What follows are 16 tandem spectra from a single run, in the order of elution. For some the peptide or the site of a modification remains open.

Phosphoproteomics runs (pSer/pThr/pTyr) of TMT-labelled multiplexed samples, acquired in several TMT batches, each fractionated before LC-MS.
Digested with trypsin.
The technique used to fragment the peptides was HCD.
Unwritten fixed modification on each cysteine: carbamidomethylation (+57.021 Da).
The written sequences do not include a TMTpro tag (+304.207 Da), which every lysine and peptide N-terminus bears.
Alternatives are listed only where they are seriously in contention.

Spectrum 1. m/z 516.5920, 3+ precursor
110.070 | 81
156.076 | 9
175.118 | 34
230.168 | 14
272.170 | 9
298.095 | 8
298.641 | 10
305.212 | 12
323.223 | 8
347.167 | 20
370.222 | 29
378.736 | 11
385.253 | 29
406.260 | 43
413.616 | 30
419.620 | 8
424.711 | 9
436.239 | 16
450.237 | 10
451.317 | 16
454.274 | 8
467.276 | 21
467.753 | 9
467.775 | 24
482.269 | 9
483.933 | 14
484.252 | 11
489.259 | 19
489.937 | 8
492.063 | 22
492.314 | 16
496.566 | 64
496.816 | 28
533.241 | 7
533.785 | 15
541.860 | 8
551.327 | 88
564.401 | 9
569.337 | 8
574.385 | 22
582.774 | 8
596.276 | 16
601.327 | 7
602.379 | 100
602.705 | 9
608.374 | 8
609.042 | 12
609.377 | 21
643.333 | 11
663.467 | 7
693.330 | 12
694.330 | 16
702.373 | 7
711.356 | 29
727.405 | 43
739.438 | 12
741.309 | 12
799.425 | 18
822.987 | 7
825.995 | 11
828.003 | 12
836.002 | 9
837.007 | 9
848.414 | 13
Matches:
#1 TPVHCPS[Phospho]PIR, high, 99%
Formula: C58[13C]7H108N17[15N]2O20PS | Monoisotopic mass: 1546.7652 Da | Precursor error: -7.1 ppm | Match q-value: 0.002
Matched peaks:
mz,ion
175.118,y_1
385.253,y_3
406.260,b_1
602.379,b_3
739.438,b_4
370.222,b_4²⁺
450.237,b_5²⁺
454.274,y_4-H3PO4
551.327,y_5-H3PO4
711.356,y_6-H3PO4
848.414,y_7-H3PO4
424.711,y_7-H3PO4²⁺
574.385,a_3
483.933,precursor-H3PO4³⁺
298.095,internal-HC
110.070,Imm-H
305.212,tag ion

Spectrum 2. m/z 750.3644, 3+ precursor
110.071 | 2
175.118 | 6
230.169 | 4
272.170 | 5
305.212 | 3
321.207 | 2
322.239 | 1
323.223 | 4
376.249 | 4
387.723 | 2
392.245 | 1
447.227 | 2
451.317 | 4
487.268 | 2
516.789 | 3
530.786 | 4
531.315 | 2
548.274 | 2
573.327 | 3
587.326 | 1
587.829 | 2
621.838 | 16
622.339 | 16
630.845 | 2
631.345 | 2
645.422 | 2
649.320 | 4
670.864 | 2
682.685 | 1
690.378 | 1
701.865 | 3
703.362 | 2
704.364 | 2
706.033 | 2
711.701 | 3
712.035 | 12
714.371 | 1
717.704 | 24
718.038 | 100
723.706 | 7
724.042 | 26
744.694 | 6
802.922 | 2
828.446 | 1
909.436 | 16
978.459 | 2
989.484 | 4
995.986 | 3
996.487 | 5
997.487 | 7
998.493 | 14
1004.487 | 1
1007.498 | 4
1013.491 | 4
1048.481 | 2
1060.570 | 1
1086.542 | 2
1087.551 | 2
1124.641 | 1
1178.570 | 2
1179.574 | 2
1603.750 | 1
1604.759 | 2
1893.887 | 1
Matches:
#1 SRPEAQSLS[Phospho]PYTTSANR, high, 99%
Formula: C85[13C]7H151N26[15N]2O35P | Monoisotopic mass: 2248.0810 Da | Precursor error: -4.3 ppm | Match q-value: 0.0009
Matched peaks:
mz,ion
175.118,y_1
447.227,y_4
548.274,y_5
649.320,y_6
909.436,y_8
392.245,b_1
387.723,b_4²⁺
487.268,b_6²⁺
1060.570,b_7
530.786,b_7²⁺
587.326,b_8²⁺
978.459,y_9-H3PO4
1178.570,y_11-H3PO4
1603.750,y_15-H3PO4
531.315,b_2-NH3
828.446,b_5-NH3
621.838,b_9-H3PO4²⁺
717.704,precursor-H3PO4³⁺
744.694,precursor-NH3³⁺
305.212,tag ion
622.339,b_9-H3PO4²⁺ M+1
1179.574,y_11-H3PO4 M+1
1604.759,y_15-H3PO4 M+1

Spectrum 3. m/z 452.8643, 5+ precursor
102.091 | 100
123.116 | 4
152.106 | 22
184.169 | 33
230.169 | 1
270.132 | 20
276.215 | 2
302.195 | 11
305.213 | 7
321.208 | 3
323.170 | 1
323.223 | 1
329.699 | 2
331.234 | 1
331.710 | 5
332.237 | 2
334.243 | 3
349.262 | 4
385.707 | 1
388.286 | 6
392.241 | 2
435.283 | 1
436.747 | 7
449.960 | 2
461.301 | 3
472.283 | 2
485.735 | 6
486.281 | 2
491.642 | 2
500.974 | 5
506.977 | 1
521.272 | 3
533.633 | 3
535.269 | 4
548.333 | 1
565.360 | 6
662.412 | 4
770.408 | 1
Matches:
#1 RAGS[Phospho]VDVPKPNK, medium, 80%
Matched peaks:
mz,ion
565.360,y_2
662.412,y_3
331.710,y_3²⁺
485.735,b_6²⁺
535.269,b_7²⁺
533.633,b_9³⁺
548.333,y_2-NH3
329.699,b_4-H3PO4²⁺
436.747,b_6-H3PO4²⁺
486.281,b_7-H3PO4²⁺
305.213,tag ion

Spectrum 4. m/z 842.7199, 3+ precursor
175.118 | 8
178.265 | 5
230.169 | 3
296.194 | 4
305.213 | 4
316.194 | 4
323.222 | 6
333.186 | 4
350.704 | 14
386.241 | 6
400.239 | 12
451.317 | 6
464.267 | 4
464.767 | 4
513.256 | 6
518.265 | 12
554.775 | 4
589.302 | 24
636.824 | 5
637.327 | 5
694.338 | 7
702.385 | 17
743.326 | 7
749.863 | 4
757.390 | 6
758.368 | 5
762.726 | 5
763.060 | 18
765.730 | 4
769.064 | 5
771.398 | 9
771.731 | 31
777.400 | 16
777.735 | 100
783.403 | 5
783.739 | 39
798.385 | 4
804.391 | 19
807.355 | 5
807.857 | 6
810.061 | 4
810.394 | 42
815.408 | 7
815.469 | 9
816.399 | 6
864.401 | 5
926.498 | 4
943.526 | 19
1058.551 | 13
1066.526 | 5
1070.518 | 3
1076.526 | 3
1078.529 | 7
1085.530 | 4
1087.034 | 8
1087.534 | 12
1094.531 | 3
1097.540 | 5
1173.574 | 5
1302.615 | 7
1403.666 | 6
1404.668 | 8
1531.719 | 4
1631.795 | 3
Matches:
#1 S[Phospho]RTS[Phospho]VQTEDDQLIAGQSAR, medium, 70%
#2 SRT[Phospho]S[Phospho]VQTEDDQLIAGQSAR, very low, 25%
Matched peaks under the best match:
mz,ion
175.118,y_1
333.186,y_3
518.265,y_5
589.302,y_6
702.385,y_7
815.469,y_8
943.526,y_9
1058.551,y_10
1173.574,y_11
1302.615,y_12
1403.666,y_13
1531.719,y_14
926.498,y_9-NH3
316.194,b_3-H3PO4²⁺
798.385,b_4-H3PO4
513.256,b_6-H3PO4²⁺
743.326,b_10-H3PO4²⁺
807.355,b_11-H3PO4²⁺
810.061,precursor-H3PO4³⁺
305.213,tag ion
807.857,b_11-H3PO4²⁺ M+1
1404.668,y_13 M+1

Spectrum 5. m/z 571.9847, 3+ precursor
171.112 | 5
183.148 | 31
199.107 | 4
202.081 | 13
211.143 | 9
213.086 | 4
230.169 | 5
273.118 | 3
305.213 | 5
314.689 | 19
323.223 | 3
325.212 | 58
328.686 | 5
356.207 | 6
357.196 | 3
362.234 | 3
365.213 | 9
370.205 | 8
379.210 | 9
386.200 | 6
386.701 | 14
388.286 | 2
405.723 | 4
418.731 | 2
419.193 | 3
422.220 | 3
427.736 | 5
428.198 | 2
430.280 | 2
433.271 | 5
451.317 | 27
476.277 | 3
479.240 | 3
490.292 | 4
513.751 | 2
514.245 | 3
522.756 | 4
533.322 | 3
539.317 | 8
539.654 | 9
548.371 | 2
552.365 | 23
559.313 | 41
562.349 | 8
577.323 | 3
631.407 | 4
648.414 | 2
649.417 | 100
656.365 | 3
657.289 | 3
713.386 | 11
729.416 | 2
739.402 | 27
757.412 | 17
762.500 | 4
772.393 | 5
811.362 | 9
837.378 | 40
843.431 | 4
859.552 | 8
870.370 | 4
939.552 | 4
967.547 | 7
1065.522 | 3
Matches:
#1 GAGS[Phospho]PTPLPTK, high, 98%
Formula: C61[13C]14H127N14[15N]4O24P | Monoisotopic mass: 1712.9359 Da | Precursor error: -2.1 ppm | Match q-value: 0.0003
Matched peaks:
mz,ion
451.317,y_1
552.365,y_2
649.417,y_3
325.212,y_3²⁺
762.500,y_4
859.552,y_5
430.280,y_5²⁺
362.234,b_1
433.271,b_2
490.292,b_3
657.289,b_4
1065.522,b_8
631.407,y_3-H2O
559.313,b_4-H3PO4
656.365,b_5-H3PO4
757.412,b_6-H3PO4
837.378,b_6-H2O
967.547,b_8-H3PO4
171.112,internal-PT-CO
183.148,internal-PL-CO
199.107,internal-PT
211.143,internal-PL
305.213,tag ion

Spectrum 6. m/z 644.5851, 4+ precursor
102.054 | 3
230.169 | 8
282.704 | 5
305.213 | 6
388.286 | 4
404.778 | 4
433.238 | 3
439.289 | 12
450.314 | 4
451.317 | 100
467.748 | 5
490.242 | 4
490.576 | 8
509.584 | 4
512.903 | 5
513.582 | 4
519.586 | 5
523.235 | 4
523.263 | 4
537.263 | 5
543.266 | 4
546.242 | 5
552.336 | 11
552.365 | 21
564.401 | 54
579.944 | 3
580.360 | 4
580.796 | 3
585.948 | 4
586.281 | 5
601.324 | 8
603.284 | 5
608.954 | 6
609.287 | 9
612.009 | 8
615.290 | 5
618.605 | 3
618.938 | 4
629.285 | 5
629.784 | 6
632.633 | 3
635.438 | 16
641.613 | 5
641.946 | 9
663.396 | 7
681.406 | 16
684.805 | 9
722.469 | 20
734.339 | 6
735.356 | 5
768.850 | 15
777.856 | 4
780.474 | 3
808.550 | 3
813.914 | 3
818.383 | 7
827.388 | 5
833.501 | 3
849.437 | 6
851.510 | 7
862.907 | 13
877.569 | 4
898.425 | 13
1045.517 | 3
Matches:
#1 SEDRPSS[Phospho]PQVSVAAVETK, medium, 75%
#2 SEDRPS[Phospho]SPQVSVAAVETK, very low, 15%
#3 S[Phospho]EDRPSSPQVSVAAVETK, very low, 5%
Matched peaks under the best match:
mz,ion
451.317,y_1
552.365,y_2
681.406,y_3
780.474,y_4
851.510,y_5
684.805,b_9²⁺
734.339,b_10²⁺
777.856,b_11²⁺
827.388,b_12²⁺
862.907,b_13²⁺
898.425,b_14²⁺
663.396,y_3-H2O
833.501,y_5-H2O
1045.517,b_7-H3PO4
523.263,b_7-H3PO4²⁺
768.850,b_11-H2O²⁺
818.383,b_12-H2O²⁺
813.914,b_13-H3PO4²⁺
849.437,b_14-H3PO4²⁺
102.054,Imm-E
305.213,tag ion

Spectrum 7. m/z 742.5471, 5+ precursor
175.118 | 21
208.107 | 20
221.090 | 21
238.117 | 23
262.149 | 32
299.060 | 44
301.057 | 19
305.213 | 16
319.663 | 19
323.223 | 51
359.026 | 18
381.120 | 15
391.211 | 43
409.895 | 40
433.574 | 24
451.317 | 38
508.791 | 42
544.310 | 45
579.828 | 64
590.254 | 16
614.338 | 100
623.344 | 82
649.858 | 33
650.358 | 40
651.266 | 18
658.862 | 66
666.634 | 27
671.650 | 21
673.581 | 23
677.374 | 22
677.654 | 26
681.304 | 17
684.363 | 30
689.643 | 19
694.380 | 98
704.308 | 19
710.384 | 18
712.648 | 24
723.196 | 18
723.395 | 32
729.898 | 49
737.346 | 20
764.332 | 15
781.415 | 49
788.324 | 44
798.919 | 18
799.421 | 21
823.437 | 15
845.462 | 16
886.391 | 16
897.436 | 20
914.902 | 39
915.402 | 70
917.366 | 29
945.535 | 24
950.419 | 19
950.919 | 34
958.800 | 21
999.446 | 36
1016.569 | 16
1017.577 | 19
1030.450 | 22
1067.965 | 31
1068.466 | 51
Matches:
#1 RPAASSAAAASAAASS[Phospho]PAGGGGEAQELLEHCGVCR, medium, 70%
#2 RPAASSAAAASAAAS[Phospho]SPAGGGGEAQELLEHCGVCR, very low, 15%
Matched peaks under the best match:
mz,ion
175.118,y_1
651.266,y_5
788.324,y_6
917.366,y_7
1030.450,y_8
886.391,y_16²⁺
914.902,y_17²⁺
950.419,y_18²⁺
945.535,b_7
1016.569,b_8
508.791,b_8²⁺
544.310,b_9²⁺
579.828,b_10²⁺
623.344,b_11²⁺
658.862,b_12²⁺
694.380,b_13²⁺
729.898,b_14²⁺
614.338,b_11-H2O²⁺
649.858,b_12-H2O²⁺
305.213,tag ion
650.358,b_12-H2O²⁺ M+1
915.402,y_17²⁺ M+1
950.919,y_18²⁺ M+1
1017.577,b_8 M+1

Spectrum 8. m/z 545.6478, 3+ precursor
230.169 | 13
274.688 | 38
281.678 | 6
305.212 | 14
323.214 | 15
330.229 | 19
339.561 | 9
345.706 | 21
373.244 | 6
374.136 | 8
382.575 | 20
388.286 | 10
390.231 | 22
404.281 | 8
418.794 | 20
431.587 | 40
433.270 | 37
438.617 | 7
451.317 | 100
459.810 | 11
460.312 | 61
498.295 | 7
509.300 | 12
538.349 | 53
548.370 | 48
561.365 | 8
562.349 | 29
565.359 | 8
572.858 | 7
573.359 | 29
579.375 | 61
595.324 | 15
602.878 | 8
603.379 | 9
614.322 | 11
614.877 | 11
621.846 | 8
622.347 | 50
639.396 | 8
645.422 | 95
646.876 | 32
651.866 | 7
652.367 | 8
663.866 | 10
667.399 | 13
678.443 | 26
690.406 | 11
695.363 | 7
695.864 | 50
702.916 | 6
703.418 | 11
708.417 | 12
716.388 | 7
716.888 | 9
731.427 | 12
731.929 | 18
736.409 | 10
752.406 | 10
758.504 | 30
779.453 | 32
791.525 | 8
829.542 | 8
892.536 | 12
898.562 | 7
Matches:
#1 QIVIAS[Phospho]TSK, high, 98%
Formula: C57[13C]14H126N13[15N]4O23P | Monoisotopic mass: 1633.9301 Da | Precursor error: -5.2 ppm | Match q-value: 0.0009
Matched peaks:
mz,ion
451.317,y_1
538.349,y_2
639.396,y_3
433.270,b_1
645.422,b_3
758.504,b_4
829.542,b_5
708.417,y_4-H3PO4
779.453,y_5-H3PO4
390.231,y_5-H3PO4²⁺
892.536,y_6-H3PO4
898.562,b_6-H3PO4
305.212,tag ion

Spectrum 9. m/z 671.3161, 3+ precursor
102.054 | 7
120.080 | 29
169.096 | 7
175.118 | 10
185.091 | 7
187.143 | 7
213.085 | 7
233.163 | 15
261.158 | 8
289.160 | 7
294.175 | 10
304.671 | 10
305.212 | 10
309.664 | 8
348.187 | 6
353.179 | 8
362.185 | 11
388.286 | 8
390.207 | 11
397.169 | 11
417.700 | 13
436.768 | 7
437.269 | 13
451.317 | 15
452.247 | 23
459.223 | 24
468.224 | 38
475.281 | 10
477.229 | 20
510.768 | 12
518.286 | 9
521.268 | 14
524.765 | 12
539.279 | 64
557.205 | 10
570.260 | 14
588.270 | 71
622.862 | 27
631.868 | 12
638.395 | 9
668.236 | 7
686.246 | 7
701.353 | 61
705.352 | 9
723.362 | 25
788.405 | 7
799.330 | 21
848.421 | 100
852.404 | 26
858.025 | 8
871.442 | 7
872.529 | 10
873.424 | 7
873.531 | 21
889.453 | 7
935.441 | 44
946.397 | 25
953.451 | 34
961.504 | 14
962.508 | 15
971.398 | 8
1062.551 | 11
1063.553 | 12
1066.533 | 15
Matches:
#1 M[Oxidation]SPSETLFLES[Phospho]TNR, medium, 80%
#2 M[Oxidation]SPSETLFLEST[Phospho]NR, very low, 15%
Matched peaks under the best match:
mz,ion
175.118,y_1
289.160,y_2
390.207,y_3
557.205,y_4
686.246,y_5
799.330,y_6
946.397,y_7
452.247,b_1
539.279,b_2
723.362,b_4
852.404,b_5
953.451,b_6
1066.533,b_7
459.223,y_4-H3PO4
588.270,y_5-H3PO4
668.236,y_5-H2O
701.353,y_6-H3PO4
848.421,y_7-H3PO4
961.504,y_8-H3PO4
1062.551,y_9-H3PO4
475.281,b_2-CH4SO
521.268,b_2-H2O
705.352,b_4-H2O
788.405,b_5-CH4SO
889.453,b_6-CH4SO
935.441,b_6-H2O
185.091,internal-SP
233.163,internal-LF-CO
261.158,internal-LF
102.054,Imm-E
120.080,Imm-F
305.212,tag ion
962.508,y_8-H3PO4 M+1
1063.553,y_9-H3PO4 M+1

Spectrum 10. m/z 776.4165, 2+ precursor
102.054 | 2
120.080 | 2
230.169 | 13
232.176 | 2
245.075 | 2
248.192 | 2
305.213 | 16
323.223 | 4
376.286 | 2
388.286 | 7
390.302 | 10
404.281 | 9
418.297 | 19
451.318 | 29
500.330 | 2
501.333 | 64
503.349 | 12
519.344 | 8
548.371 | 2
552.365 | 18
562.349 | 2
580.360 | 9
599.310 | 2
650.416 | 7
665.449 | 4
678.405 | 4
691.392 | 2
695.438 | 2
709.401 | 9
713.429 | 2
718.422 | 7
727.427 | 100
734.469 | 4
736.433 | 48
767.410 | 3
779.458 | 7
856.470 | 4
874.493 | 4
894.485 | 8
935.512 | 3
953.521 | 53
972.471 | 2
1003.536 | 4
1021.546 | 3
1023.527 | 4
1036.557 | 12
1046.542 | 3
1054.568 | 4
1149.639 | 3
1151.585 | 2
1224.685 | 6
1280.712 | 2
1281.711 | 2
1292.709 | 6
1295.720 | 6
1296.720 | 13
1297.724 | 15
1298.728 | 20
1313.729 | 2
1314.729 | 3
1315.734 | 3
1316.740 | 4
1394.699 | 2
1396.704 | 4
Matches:
#1 IT[Phospho]PFEEK, high, 99%
Formula: C56[13C]14H113N10[15N]4O22P | Monoisotopic mass: 1550.8243 Da | Precursor error: -3.7 ppm | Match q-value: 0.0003
Matched peaks:
mz,ion
451.318,y_1
580.360,y_2
709.401,y_3
856.470,y_4
953.521,y_5
418.297,b_1
599.310,b_2
972.471,b_5
562.349,y_2-H2O
691.392,y_3-H2O
935.512,y_5-H2O
1036.557,y_6-H3PO4
501.333,b_2-H3PO4
874.493,b_5-H3PO4
1003.536,b_6-H3PO4
390.302,a_1
727.427,precursor-H3PO4²⁺
767.410,precursor-H2O²⁺
102.054,Imm-E
120.080,Imm-F
305.213,tag ion

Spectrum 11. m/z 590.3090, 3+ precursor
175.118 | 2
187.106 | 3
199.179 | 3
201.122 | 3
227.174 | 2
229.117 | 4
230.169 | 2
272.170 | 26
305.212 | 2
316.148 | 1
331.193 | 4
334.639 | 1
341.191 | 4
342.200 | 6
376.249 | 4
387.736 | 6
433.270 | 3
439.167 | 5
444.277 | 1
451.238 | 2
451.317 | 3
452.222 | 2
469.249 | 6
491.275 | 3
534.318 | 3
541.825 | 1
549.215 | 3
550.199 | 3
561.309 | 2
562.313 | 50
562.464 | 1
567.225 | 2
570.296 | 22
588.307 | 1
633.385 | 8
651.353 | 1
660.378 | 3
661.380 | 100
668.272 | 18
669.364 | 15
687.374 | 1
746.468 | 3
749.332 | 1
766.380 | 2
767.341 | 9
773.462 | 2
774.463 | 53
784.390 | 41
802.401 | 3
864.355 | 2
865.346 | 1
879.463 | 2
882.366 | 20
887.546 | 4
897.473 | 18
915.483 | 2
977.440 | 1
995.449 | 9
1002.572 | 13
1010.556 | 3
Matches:
#1 AGEVLLDVTQS[Phospho]PR, high, 99%
Formula: C67[13C]7H127N18[15N]2O27P | Monoisotopic mass: 1767.9093 Da | Precursor error: -2.3 ppm | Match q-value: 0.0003
Matched peaks:
mz,ion
175.118,y_1
272.170,y_2
439.167,y_3
567.225,y_4
668.272,y_5
334.639,y_5²⁺
767.341,y_6
882.366,y_7
995.449,y_8
376.249,b_1
433.270,b_2
562.313,b_3
661.380,b_4
774.463,b_5
887.546,b_6
1002.572,b_7
341.191,y_3-H3PO4
469.249,y_4-H3PO4
549.215,y_4-H2O
550.199,y_4-NH3
570.296,y_5-H3PO4
669.364,y_6-H3PO4
749.332,y_6-H2O
784.390,y_7-H3PO4
864.355,y_7-H2O
865.346,y_7-NH3
897.473,y_8-H3PO4
977.440,y_8-H2O
1010.556,y_9-H3PO4
534.318,a_3
633.385,a_4
746.468,a_5
199.179,internal-LL-CO
201.122,internal-VT
227.174,internal-LL
229.117,internal-EV
316.148,internal-DVT
342.200,internal-EVL
305.212,tag ion

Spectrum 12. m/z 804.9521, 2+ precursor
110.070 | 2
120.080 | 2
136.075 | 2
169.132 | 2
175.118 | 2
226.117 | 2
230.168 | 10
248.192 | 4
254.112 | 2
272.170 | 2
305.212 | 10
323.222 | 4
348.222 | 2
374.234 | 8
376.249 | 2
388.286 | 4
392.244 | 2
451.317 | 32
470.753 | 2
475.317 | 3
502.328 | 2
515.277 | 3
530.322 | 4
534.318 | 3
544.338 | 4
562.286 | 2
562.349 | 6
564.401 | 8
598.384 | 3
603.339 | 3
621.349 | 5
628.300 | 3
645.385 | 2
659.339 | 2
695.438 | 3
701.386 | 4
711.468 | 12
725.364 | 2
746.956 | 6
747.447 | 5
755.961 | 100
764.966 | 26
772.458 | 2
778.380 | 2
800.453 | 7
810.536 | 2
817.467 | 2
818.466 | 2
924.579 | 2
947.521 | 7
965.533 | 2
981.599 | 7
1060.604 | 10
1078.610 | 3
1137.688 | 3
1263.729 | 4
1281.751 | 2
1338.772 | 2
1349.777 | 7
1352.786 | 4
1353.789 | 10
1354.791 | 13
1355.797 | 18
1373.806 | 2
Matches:
#1 S[Phospho]GVGNVFIK, high, 98%
Formula: C58[13C]14H120N13[15N]4O21P | Monoisotopic mass: 1607.8933 Da | Precursor error: -2.3 ppm | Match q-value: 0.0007
Matched peaks:
mz,ion
451.317,y_1
564.401,y_2
711.468,y_3
810.536,y_4
924.579,y_5
981.599,y_6
1137.688,y_8
628.300,b_3
530.322,b_3-H3PO4
701.386,b_5-H3PO4
800.453,b_6-H3PO4
947.521,b_7-H3PO4
1060.604,b_8-H3PO4
755.961,precursor-H3PO4²⁺
120.080,Imm-F
305.212,tag ion

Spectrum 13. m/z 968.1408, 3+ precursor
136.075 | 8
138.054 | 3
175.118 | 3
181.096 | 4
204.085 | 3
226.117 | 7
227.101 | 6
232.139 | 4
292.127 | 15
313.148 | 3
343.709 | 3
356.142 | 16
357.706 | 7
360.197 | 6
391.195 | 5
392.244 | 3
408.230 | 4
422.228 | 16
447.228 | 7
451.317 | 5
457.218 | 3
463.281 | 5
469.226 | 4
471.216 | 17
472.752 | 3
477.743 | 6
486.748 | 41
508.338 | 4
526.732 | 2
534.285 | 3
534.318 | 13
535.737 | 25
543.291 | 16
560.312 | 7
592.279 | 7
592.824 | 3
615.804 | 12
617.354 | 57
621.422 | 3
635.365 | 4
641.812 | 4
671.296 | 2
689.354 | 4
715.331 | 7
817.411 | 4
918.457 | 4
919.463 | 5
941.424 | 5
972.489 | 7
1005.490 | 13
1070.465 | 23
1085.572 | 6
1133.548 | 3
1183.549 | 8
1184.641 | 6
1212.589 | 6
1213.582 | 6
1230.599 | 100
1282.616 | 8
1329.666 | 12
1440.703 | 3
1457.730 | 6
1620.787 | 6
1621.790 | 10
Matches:
#1 SAAT[Phospho]PEELVYQVPQSTQELSGAGR, high, 99%
Formula: C115[13C]7H198N31[15N]2O46P | Monoisotopic mass: 2901.4082 Da | Precursor error: -2.6 ppm | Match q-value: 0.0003
Matched peaks:
mz,ion
175.118,y_1
232.139,y_2
360.197,y_4
447.228,y_5
560.312,y_6
689.354,y_7
817.411,y_8
918.457,y_9
1005.490,y_10
1133.548,y_11
1230.599,y_12
615.804,y_12²⁺
1329.666,y_13
1457.730,y_14
1620.787,y_15
392.244,b_1
463.281,b_2
534.318,b_3
715.331,b_4
941.424,b_6
1070.465,b_7
1183.549,b_8
1282.616,b_9
543.291,y_6-NH3
1212.589,y_12-H2O
1213.582,y_12-NH3
1440.703,y_14-NH3
617.354,b_4-H3PO4
972.489,b_7-H3PO4
1085.572,b_8-H3PO4
1184.641,b_9-H3PO4
226.117,internal-PQ
227.101,internal-PE
292.127,internal-YQ
313.148,internal-PQS
356.142,internal-PEE
391.195,internal-VYQ
469.226,internal-PEEL
671.296,internal-PQSTQE
136.075,Imm-Y
919.463,y_9 M+1
1621.790,y_15 M+1

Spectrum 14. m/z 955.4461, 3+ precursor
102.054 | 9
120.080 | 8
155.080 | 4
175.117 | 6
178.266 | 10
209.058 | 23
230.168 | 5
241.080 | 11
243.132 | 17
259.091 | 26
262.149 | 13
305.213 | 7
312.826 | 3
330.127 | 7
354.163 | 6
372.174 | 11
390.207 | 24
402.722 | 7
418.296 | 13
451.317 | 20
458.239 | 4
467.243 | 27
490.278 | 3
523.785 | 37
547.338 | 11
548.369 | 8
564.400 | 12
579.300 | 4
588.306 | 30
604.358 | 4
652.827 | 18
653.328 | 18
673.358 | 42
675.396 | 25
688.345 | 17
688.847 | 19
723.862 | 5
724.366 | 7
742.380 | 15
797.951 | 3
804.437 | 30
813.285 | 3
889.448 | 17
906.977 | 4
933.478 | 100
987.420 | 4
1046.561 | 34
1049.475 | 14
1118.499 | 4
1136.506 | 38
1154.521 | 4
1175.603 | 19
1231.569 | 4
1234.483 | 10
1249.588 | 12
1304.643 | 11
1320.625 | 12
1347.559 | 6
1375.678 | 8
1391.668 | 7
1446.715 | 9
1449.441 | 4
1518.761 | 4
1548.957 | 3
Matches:
#1 IEGAEELEEAAALSCFS[Phospho]PSVQSR, high, 99%
Formula: C112[13C]7H192N29[15N]2O46PS | Monoisotopic mass: 2863.3272 Da | Precursor error: -3.7 ppm | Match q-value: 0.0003
Matched peaks:
mz,ion
175.117,y_1
262.149,y_2
390.207,y_3
673.358,y_6
987.420,y_8
1234.483,y_10
1347.559,y_11
418.296,b_1
547.338,b_2
604.358,b_3
675.396,b_4
804.437,b_5
933.478,b_6
1046.561,b_7
1175.603,b_8
1304.643,b_9
1375.678,b_10
1446.715,b_11
742.380,y_7-H3PO4
889.448,y_8-H3PO4
1049.475,y_9-H3PO4
1136.506,y_10-H3PO4
1249.588,y_11-H3PO4
1320.625,y_12-H3PO4
1391.668,y_13-H3PO4
241.080,internal-EE-H2O
243.132,internal-EL
259.091,internal-EE
330.127,internal-AEE
354.163,internal-EEL-H2O
372.174,internal-EEL
102.054,Imm-E
120.080,Imm-F
305.213,tag ion

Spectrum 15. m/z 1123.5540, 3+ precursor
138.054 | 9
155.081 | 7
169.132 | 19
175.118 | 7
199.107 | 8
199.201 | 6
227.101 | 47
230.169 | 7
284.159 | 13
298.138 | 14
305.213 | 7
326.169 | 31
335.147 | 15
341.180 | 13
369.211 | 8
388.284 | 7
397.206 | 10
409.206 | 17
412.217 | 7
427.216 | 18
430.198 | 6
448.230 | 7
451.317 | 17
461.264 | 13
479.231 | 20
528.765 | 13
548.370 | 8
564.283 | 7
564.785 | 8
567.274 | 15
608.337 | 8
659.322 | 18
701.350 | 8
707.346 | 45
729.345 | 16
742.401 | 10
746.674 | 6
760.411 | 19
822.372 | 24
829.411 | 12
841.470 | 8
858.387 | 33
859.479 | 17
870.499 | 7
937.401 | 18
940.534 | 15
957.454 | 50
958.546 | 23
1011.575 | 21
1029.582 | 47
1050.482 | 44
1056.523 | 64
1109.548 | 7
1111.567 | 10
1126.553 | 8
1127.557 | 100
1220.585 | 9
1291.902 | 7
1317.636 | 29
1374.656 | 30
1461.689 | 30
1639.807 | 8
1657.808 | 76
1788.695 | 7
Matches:
#1 S[Phospho]SGLEVVAPEVTSAPVSGPGILDDSATICR, low, 60%
#2 SS[Phospho]GLEVVAPEVTSAPVSGPGILDDSATICR, low, 40%
Matched peaks under the best match:
mz,ion
175.118,y_1
335.147,y_2
448.230,y_3
707.346,y_6
822.372,y_7
937.401,y_8
1050.482,y_9
1220.585,y_11
1317.636,y_12
659.322,y_12²⁺
1374.656,y_13
1461.689,y_14
1657.808,y_16
829.411,y_16²⁺
729.345,b_4
858.387,b_5
957.454,b_6
1056.523,b_7
1127.557,b_8
1639.807,y_16-H2O
461.264,b_2-H3PO4
760.411,b_5-H3PO4
859.479,b_6-H3PO4
958.546,b_7-H3PO4
1029.582,b_8-H3PO4
1109.548,b_8-H2O
701.350,a_4
155.081,internal-GP
199.107,internal-PE-CO
227.101,internal-PE
284.159,internal-PVS
298.138,internal-APE
326.169,internal-PEV
341.180,internal-PVSG
397.206,internal-VAPE
427.216,internal-PEVT
305.213,tag ion

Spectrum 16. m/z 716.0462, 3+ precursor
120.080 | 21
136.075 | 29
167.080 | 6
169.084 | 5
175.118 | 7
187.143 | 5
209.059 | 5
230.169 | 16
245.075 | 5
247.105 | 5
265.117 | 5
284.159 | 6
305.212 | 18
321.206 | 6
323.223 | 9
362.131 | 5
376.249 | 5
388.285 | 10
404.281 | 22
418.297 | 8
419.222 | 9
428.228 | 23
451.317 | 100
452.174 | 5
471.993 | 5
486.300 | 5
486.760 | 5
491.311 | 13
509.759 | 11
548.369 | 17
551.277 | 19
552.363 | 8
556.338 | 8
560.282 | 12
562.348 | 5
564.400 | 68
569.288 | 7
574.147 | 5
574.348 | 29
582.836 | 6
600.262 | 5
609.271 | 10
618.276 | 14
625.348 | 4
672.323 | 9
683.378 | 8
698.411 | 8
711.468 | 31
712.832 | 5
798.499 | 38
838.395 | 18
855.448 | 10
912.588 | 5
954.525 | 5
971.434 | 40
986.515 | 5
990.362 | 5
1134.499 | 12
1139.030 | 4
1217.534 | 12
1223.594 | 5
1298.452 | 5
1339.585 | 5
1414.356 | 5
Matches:
#1 VST[Phospho]PSDYTLSFLK, high, 98%
Formula: C83[13C]14H155N16[15N]4O31P | Monoisotopic mass: 2145.1256 Da | Precursor error: -4.1 ppm | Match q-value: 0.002
Matched peaks:
mz,ion
451.317,y_1
564.400,y_2
711.468,y_3
798.499,y_4
404.281,b_1
491.311,b_2
672.323,b_3
971.434,b_6
1134.499,b_7
574.348,b_3-H3PO4
838.395,b_5-H2O
1217.534,b_8-H2O
247.105,internal-YT-H2O
265.117,internal-YT
120.080,Imm-F
136.075,Imm-Y
305.212,tag ion